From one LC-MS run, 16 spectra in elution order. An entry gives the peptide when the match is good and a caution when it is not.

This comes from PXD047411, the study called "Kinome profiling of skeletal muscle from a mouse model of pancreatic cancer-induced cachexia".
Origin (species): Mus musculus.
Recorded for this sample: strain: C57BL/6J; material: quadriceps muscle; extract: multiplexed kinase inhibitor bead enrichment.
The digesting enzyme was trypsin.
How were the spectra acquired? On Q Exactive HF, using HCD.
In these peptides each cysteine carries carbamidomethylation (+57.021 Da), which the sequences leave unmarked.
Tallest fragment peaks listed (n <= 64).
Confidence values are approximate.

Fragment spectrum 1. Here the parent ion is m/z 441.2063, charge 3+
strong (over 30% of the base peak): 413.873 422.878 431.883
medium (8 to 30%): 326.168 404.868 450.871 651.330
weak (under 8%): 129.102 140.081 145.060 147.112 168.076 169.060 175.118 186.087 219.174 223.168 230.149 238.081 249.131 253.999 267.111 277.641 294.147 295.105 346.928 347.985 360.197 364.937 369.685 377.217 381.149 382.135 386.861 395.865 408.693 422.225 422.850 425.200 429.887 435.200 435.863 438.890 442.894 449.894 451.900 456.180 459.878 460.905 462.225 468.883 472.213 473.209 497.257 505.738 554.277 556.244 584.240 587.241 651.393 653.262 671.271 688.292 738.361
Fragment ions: 175.12 is y1+ +R | 360.20 is y3+ +GQ | 497.26 is y4+ +H | 249.13 is y4++ | 554.28 is y5+ +G | 277.64 is y5++ | 651.33 is y6+ +P | 326.17 is y6++ | 738.36 is y7+ +S | 369.69 is y7++ | 462.23 is y9++ +GQ | 505.74 is y10++ +S | 186.09 is b2+ +QG | 456.18 is b6+ | 584.24 is b7+ +Q | 671.27 is b8+ +S | 425.20 is y8-NH3++ | 168.08 is b2-H2O+ | 169.06 is b2-NH3+ | 238.08 is b3-NH3+ | 295.11 is b4-NH3+ | 381.15 is b5-H2O+ | 382.14 is b5-NH3+ | 653.26 is b8-H2O+ | 556.24 is a7+ | 435.20 is precursor-H2O+++
Best candidate: QGS[Dehydrated]GSGQSPGHGQR - 0.90

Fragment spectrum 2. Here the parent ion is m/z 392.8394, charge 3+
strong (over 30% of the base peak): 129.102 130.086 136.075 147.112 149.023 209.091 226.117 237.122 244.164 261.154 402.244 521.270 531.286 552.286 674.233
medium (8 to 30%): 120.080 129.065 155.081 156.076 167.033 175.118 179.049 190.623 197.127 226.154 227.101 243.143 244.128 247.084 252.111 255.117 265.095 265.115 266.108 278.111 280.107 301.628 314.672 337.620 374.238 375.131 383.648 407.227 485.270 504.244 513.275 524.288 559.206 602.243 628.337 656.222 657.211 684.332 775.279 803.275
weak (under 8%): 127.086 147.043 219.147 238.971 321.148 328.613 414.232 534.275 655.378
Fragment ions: 147.11 is y1+ +K | 261.15 is y2+ +N | 374.24 is y3+ +I | 243.14 is b2+ +NK | 559.21 is b4+ +YE[Cation:Al] | 280.11 is b4++ | 674.23 is b5+ +D | 337.62 is b5++ | 803.28 is b6+ +E | 129.10 is y1-H2O+ | 130.09 is y1-NH3+ | 244.13 is y2-NH3+ | 485.27 is y4-H2O+ | 226.12 is b2-NH3+ | 656.22 is b5-H2O+ | 657.21 is b5-NH3+ | 328.61 is b5-H2O++ | 775.28 is a6+ | 136.08 is immonium Y
Best candidate: NKYEDEINK + an aluminium ion in place of three protons (+23.958 Da) (site open) - 0.90

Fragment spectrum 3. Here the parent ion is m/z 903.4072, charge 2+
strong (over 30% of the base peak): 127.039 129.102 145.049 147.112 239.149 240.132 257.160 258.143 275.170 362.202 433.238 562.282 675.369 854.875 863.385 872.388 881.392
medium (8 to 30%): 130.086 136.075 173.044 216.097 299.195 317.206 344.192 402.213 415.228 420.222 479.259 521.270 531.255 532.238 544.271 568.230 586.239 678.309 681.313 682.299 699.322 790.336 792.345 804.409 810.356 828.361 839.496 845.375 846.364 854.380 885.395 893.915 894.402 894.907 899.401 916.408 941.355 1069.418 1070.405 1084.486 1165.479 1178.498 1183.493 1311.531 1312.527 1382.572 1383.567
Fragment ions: 147.11 is y1+ +K | 275.17 is y2+ +Q | 362.20 is y3+ +S | 433.24 is y4+ +A | 562.28 is y5+ +E | 675.37 is y6+ +L | 828.36 is y7+ +E[Cation:Al] | 899.40 is y8+ +A | 257.16 is b2+ +QK | 420.22 is b3+ +Y | 678.31 is b5+ +EE | 129.10 is y1-H2O+ | 130.09 is y1-NH3+ | 258.14 is y2-NH3+ | 344.19 is y3-H2O+ | 415.23 is y4-H2O+ | 544.27 is y5-H2O+ | 810.36 is y7-H2O+ | 881.39 is y8-H2O+ | 239.15 is b2-H2O+ | 240.13 is b2-NH3+ | 402.21 is b3-H2O+ | 531.26 is b4-H2O+ | 532.24 is b4-NH3+ | 894.40 is precursor-H2O++ | 216.10 is int(SQ) | 136.08 is immonium Y | 894.91 is precursor-H2O++ iso1
Best candidate: QKYEETQAELEASQK with an aluminium ion in place of three protons (+23.958 Da) (unlocalised) - 0.90

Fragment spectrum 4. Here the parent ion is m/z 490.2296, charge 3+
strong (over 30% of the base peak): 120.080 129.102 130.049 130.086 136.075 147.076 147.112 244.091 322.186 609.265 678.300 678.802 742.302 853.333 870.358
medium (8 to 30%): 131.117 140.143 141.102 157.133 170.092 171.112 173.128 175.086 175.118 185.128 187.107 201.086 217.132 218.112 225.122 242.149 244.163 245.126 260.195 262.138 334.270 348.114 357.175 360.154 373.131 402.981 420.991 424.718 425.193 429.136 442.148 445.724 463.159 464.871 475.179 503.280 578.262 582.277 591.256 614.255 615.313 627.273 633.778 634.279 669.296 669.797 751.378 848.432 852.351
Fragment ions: 147.11 is y1+ +K | 260.20 is y2+ +L | 503.28 is y4+ +DQ | 578.26 is y9++ | 678.30 is y11++ +AE | 185.13 is b2+ +IA | 129.10 is y1-H2O+ | 130.09 is y1-NH3+ | 633.78 is y10-H2O++ | 669.30 is y11-H2O++ | 157.13 is a2+ | 357.18 is int(IDQ) | 634.28 is y10-H2O++ iso1 | 669.80 is y11-H2O++ iso1 | 678.80 is y11++ iso1
Best candidate: IAEKDEEIDQLK + a calcium ion in place of two protons (+37.947 Da) (site open) - 0.90

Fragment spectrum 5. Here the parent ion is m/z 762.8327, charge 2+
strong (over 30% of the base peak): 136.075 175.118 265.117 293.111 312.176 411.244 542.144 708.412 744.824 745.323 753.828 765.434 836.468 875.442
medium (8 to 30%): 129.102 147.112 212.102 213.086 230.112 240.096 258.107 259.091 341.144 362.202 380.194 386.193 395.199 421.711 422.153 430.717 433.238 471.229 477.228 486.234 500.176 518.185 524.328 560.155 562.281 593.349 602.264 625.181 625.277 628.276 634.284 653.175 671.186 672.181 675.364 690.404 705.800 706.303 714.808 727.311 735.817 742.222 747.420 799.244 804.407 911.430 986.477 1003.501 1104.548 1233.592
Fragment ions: 175.12 is y1+ +R | 312.18 is y2+ +H | 411.24 is y3+ +V | 524.33 is y4+ +I | 708.41 is y6+ +PS | 765.43 is y7+ +G | 836.47 is y8+ +A | 634.28 is y11++ +YD[Cation:Al]E | 258.11 is b2+ +QE | 560.16 is b4+ +YD[Cation:Al] | 593.35 is y5-H2O+ | 690.40 is y6-H2O+ | 747.42 is y7-H2O+ | 625.28 is y11-H2O++ | 240.10 is b2-H2O+ | 542.14 is b4-H2O+ | 671.19 is b5-H2O+ | 742.22 is b6-H2O+ | 799.24 is b7-H2O+ | 230.11 is a2+ | 753.83 is precursor-H2O++ | 265.12 is int(EY-CO) | 293.11 is int(EY) | 136.08 is immonium Y
Best candidate: QEYDEAGPSIVHR + an aluminium ion in place of three protons (+23.958 Da) (site open) - 0.90

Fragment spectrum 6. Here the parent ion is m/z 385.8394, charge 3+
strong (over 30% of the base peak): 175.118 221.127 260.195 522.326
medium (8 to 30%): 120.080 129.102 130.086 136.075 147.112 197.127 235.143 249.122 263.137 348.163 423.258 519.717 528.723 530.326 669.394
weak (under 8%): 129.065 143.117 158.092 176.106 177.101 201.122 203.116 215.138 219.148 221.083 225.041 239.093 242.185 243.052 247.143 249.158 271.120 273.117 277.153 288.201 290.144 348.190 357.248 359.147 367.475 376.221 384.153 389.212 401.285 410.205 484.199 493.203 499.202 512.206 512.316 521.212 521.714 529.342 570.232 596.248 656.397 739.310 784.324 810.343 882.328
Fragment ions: 175.12 is y1+ +R | 290.14 is y2+ +D | 389.21 is y3+ +V | 493.20 is y9++ | 528.72 is y10++ +A | 158.09 is y1-NH3+ | 273.12 is y2-NH3+ | 484.20 is y9-H2O++ | 519.72 is y10-H2O++ | 143.12 is a2+ | 120.08 is immonium F
Best candidate: VAAAFPGDVDR, carrying a calcium ion in place of two protons (+37.947 Da) at an undetermined site - 0.90

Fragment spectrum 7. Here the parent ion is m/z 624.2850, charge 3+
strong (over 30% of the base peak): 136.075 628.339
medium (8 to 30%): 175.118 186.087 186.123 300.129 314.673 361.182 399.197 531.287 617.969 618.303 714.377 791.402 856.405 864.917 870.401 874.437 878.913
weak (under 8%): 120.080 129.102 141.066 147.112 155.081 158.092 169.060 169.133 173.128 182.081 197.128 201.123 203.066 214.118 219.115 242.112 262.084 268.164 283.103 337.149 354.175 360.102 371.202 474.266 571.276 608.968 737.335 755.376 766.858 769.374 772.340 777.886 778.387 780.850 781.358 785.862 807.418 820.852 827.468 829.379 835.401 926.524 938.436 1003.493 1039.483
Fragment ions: 175.12 is y1+ +R | 361.18 is y3+ +AD | 474.27 is y4+ +I | 531.29 is y5+ +G | 628.34 is y6+ +P | 314.67 is y6++ | 791.40 is y7+ +Y | 938.44 is y8+ +M[Oxidation] | 1039.48 is y9+ +T | 186.09 is b2+ +AN | 300.13 is b3+ +N | 399.20 is b4+ +V | 874.44 is y8-CH4SO+ | 169.06 is b2-NH3+ | 283.10 is b3-NH3+ | 158.09 is a2+ | 371.20 is a4+ | 155.08 is int(PG) | 186.12 is int(NV-CO) | 214.12 is int(NV) | 268.16 is int(PGI) | 136.08 is immonium Y
Best candidate: ANNVMSGGTTM[Oxidation]YPGIADR - 0.99

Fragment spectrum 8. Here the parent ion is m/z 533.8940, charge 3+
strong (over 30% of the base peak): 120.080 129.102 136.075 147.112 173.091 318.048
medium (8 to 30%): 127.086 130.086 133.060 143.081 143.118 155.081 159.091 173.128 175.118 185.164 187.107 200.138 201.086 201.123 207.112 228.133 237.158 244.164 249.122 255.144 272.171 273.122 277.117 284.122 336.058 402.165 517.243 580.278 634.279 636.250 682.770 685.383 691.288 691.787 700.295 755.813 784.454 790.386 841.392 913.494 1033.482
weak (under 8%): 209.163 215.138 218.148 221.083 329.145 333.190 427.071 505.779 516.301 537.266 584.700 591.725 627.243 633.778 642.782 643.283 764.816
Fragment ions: 147.11 is y1+ +K | 218.15 is y2+ +A | 642.78 is y11++ | 700.30 is y12++ +D | 764.82 is y13++ +E | 201.09 is b2+ +AE | 129.10 is y1-H2O+ | 130.09 is y1-NH3+ | 200.14 is y2-H2O+ | 201.12 is y2-NH3+ | 633.78 is y11-H2O++ | 634.28 is y11-NH3++ | 691.29 is y12-H2O++ | 691.79 is y12-NH3++ | 755.81 is y13-H2O++ | 173.09 is a2+ | 643.28 is y11++ iso1
Best candidate: AEDEEEINAELTAK, carrying a potassium ion in place of a proton (+37.956 Da) at an undetermined site - 0.40

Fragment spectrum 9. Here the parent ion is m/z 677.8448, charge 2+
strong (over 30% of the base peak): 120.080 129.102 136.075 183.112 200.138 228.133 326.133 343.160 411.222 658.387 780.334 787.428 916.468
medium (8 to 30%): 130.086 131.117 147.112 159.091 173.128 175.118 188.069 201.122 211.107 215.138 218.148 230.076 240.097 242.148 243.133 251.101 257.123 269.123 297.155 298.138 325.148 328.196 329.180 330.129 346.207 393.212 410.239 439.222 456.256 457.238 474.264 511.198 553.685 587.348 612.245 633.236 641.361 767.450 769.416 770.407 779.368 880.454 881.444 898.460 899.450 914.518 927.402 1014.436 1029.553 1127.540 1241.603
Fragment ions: nothing assigned
Best candidate: none found

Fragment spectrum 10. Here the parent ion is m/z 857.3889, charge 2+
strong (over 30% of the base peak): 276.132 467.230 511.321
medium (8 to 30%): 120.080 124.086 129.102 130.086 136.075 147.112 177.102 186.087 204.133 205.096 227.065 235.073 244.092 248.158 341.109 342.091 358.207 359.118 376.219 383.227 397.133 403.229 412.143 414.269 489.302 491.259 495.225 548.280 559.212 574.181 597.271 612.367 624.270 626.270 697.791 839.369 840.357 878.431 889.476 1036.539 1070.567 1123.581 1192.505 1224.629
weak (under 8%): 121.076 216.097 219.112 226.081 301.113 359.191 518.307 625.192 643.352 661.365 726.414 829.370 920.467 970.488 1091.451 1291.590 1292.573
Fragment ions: nothing assigned
Best candidate: no peptide assigned

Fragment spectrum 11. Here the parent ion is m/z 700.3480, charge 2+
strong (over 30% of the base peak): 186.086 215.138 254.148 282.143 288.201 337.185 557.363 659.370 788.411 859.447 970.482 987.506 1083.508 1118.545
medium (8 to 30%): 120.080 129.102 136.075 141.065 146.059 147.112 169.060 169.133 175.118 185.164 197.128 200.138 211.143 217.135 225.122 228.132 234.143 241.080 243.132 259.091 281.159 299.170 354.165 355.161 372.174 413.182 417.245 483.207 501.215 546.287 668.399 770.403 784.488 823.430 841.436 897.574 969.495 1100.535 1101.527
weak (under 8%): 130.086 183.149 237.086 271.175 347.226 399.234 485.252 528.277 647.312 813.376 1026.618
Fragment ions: 175.12 is y1+ +R | 288.20 is y2+ +L | 417.25 is y3+ +E | 546.29 is y4+ +E | 659.37 is y5+ +I | 788.41 is y6+ +E | 859.45 is y7+ +A | 987.51 is y8+ +Q | 1118.55 is y9+ +M | 169.06 is b2+ +AN[Ammonia-loss] | 282.14 is b3+ +L | 413.18 is b4+ +M | 271.18 is y2-NH3+ | 399.23 is y3-H2O+ | 528.28 is y4-H2O+ | 770.40 is y6-H2O+ | 841.44 is y7-H2O+ | 969.50 is y8-H2O+ | 970.48 is y8-NH3+ | 485.25 is y8-H2O++ | 1100.54 is y9-H2O+ | 1101.53 is y9-NH3+ | 141.07 is a2+ | 254.15 is a3+ | 215.14 is int(EI-CO) | 225.12 is int(EI-H2O) | 241.08 is int(EE-H2O) | 243.13 is int(EI) | 259.09 is int(EE) | 354.17 is int(EIE-H2O) | 372.17 is int(EIE) | 501.22 is int(EIEE)
Best candidate: AN[Ammonia-loss]LMQAEIEELR - 0.55

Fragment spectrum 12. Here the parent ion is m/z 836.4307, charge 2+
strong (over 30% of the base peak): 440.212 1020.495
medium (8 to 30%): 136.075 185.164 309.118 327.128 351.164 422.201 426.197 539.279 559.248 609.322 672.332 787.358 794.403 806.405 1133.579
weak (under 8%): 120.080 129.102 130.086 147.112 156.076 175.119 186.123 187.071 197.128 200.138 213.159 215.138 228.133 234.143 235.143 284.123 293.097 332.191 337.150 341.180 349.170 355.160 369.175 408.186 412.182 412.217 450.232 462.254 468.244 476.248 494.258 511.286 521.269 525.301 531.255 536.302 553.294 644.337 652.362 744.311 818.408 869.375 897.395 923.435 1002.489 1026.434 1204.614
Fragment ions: 147.11 is y1+ +K | 234.14 is y2+ +S | 349.17 is y3+ +D | 462.25 is y4+ +I | 609.32 is y5+ +F | 794.40 is y7+ +GQ | 923.44 is y8+ +E | 1020.50 is y9+ +P | 1133.58 is y10+ +I | 1204.61 is y11+ +A | 213.16 is b2+ +VL | 468.24 is b5+ +N[Ammonia-loss]AS | 539.28 is b6+ +A | 652.36 is b7+ +I | 129.10 is y1-H2O+ | 130.09 is y1-NH3+ | 1002.49 is y9-H2O+ | 450.23 is b5-H2O+ | 521.27 is b6-H2O+ | 185.16 is a2+ | 511.29 is a6+ | 187.07 is int(EG) | 284.12 is int(PEG) | 327.13 is int(N[Ammonia-loss]ASA) | 369.18 is int(LN[Ammonia-loss]AS) | 412.18 is int(PEGQ) | 559.25 is int(PEGQF) | 672.33 is int(PEGQFI) | 120.08 is immonium F
Best candidate: VLN[Ammonia-loss]ASAIPEGQFIDSK - 0.70

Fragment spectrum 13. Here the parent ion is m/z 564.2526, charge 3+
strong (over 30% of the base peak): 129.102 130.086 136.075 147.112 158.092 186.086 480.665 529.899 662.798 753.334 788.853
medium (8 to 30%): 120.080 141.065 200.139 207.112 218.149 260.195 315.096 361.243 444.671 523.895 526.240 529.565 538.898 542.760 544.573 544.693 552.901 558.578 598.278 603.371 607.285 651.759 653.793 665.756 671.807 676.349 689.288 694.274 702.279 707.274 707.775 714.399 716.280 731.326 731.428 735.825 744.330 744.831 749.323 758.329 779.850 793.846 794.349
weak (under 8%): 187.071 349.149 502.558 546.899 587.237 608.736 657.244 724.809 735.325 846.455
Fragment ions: nothing assigned
Best candidate: no reliable match

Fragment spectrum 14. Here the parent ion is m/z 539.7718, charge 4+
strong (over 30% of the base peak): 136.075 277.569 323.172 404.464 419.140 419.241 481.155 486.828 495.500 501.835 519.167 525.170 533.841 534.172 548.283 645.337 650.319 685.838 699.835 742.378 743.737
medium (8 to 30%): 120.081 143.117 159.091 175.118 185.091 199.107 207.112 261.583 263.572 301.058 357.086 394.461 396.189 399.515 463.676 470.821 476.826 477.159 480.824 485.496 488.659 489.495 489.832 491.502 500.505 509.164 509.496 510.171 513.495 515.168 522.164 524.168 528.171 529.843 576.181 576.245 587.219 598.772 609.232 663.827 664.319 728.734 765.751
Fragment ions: 175.12 is y1+ +R | 419.24 is y3+ +LM | 548.28 is y4+ +E | 645.34 is y5+ +P | 323.17 is y5++ | 664.32 is b12++ | 699.84 is b13++ +A | 598.77 is b11-H2O++ | 143.12 is a2+
Best candidate: VAIQLNDTHPSLAIPELMR with a calcium ion in place of two protons (+37.947 Da); the site is not settled - 0.40

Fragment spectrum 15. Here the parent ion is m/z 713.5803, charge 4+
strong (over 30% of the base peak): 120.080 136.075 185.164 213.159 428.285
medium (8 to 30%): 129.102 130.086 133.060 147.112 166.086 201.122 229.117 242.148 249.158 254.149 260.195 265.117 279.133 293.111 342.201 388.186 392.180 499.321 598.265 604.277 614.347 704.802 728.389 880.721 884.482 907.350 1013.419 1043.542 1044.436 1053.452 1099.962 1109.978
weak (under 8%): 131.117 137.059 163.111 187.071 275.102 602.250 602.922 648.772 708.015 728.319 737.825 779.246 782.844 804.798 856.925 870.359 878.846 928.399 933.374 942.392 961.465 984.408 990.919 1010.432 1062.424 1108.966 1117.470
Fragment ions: 147.11 is y1+ +K | 260.20 is y2+ +L | 428.29 is y4+ +PA | 499.32 is y5+ +A | 614.35 is y6+ +D | 728.39 is y7+ +N | 884.48 is y9+ +GV | 598.27 is y12++ +TGD[Cation:K] | 928.40 is y18++ | 1053.45 is y20++ +SY | 1117.47 is y21++ +Q | 213.16 is b2+ +IV | 342.20 is b3+ +E | 129.10 is y1-H2O+ | 130.09 is y1-NH3+ | 1044.44 is y20-H2O++ | 1108.97 is y21-NH3++ | 185.16 is a2+ | 187.07 is int(DA) | 201.12 is int(VE-CO) | 229.12 is int(VE) | 242.15 is int(LQ) | 265.12 is int(EY-CO) | 275.10 is int(EY-H2O) | 293.11 is int(EY) | 392.18 is int(VEY) | 136.08 is immonium Y
Best candidate: IVEYLQSYDEITAMTGDGVNDAPALK + a potassium ion in place of a proton (+37.956 Da) (site open) - 0.90

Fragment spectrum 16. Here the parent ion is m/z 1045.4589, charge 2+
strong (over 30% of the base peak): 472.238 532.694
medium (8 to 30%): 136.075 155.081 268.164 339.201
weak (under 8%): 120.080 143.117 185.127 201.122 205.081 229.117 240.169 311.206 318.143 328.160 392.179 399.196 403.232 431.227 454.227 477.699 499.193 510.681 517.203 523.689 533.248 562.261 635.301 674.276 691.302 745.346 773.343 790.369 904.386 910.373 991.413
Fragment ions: 205.08 is y2+ +AD | 472.24 is y5+ +PGI | 635.30 is y6+ +Y | 229.12 is b2+ +DL | 392.18 is b3+ +Y | 691.30 is b6+ +ANN | 790.37 is b7+ +V | 454.23 is y5-H2O+ | 674.28 is b6-NH3+ | 773.34 is b7-NH3+ | 904.39 is b8-NH3+ | 991.41 is b9-NH3+ | 201.12 is a2+ | 268.16 is int(PGI) | 318.14 is int(YPG) | 328.16 is int(NNV) | 339.20 is int(PGIA) | 399.20 is int(ANNV) | 431.23 is int(YPGI) | 136.08 is immonium Y
Best candidate: DLYANNVMSGGTTMYPGIAD - 0.90